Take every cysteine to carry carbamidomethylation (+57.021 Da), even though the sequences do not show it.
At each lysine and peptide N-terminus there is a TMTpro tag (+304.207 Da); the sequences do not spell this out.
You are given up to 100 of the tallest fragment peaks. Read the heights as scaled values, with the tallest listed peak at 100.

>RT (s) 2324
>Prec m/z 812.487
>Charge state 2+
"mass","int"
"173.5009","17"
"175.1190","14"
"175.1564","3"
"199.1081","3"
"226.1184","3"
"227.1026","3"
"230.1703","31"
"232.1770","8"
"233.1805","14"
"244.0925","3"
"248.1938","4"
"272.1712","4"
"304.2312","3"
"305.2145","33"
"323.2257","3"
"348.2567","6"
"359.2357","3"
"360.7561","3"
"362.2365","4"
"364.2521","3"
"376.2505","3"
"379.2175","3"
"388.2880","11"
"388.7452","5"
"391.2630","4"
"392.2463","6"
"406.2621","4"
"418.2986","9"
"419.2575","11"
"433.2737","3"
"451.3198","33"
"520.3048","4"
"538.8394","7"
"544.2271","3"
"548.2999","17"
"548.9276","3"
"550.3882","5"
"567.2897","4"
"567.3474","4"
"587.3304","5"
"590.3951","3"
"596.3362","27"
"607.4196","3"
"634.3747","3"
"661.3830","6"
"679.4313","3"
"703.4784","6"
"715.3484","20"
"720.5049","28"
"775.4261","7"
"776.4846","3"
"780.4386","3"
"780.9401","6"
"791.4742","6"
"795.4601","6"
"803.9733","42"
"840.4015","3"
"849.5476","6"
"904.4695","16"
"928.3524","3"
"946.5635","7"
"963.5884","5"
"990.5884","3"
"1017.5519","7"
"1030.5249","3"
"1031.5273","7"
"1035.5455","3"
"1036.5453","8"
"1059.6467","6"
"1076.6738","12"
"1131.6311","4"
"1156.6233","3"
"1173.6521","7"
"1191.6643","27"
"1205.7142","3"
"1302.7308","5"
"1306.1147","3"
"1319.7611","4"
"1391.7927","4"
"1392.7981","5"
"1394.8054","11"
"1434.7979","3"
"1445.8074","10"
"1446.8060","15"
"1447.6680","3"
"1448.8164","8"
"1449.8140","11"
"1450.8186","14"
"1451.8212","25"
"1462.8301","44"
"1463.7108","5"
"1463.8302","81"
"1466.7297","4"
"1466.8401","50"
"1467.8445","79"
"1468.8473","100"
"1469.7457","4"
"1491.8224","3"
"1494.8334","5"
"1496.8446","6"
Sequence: NELNELRK
Est. probability: 0.99
PTMs: only the fixed ones; Formula: C58[13C]14H124N16[15N]4O21; Explained intensity: 25%; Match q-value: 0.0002; Source protein: Unconventional myosin-Va (Myo5a, Q9QYF3); Protein's organism: Rattus norvegicus; Observed mass: 1622.959 Da; Order not shown by the fragments: none
Annotated peaks:
ion	m/z
whole tag	305.21
a1	391.26
b1	419.26
y1	451.32
a2	520.30
y6^2+	538.84
b2	548.30
b7^2+	587.33
y2-NH3	590.40
y2	607.42
b3	661.38
y3-NH3	703.48
y3	720.50
b4	775.43
precursor-NH3^2+	803.97
y4	849.55
b5	904.47
y5-NH3	946.56
y5	963.59
b6	1017.55
y6-NH3	1059.65
y6	1076.67
b7-NH3	1156.62
b7	1173.65
y7	1205.71

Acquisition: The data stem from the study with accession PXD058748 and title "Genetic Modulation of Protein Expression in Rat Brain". The sample analysed here came from Rattus norvegicus. The sample: material: whole brain. Protease for the digest: trypsin. Acquired on Orbitrap Fusion with HCD.